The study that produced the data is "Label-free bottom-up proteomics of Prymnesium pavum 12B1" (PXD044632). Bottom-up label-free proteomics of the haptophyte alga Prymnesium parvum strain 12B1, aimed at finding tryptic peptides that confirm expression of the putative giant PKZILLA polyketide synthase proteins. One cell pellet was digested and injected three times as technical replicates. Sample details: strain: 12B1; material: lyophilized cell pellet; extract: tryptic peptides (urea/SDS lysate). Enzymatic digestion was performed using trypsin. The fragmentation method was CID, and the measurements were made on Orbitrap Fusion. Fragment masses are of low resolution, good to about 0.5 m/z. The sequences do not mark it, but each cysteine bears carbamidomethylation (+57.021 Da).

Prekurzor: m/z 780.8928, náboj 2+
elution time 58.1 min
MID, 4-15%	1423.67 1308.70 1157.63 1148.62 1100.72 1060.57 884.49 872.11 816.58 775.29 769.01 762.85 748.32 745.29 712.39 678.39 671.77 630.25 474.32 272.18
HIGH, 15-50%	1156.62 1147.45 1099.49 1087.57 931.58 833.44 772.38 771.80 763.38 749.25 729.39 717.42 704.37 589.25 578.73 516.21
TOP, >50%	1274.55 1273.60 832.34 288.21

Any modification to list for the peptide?
Modifications to report: none.

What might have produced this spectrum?
1. VSNLSEDVKDADLR - firm

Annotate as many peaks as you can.
288.21: y2 +LR | 474.32: y4 +AD | 589.25: y5 +D | 717.42: y6 +K | 816.58: y7 +V | 931.58: y8 +D | 1060.57: y9 +E | 1147.45: y10 +S | 630.25: b6 | 745.29: b7 +D | 1087.57: b10 +VKD | 1273.60: b12 +AD | 772.38: prec-H2O++ | 1148.62: y10 13C | 1274.55: b12 13C

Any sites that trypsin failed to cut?
The peptide has 1, after K9.

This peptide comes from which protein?
Eukaryotic translation initiation factor 3 subunit G (AB1Y20_009192, A0AB34K1G2), residues 221 to 234.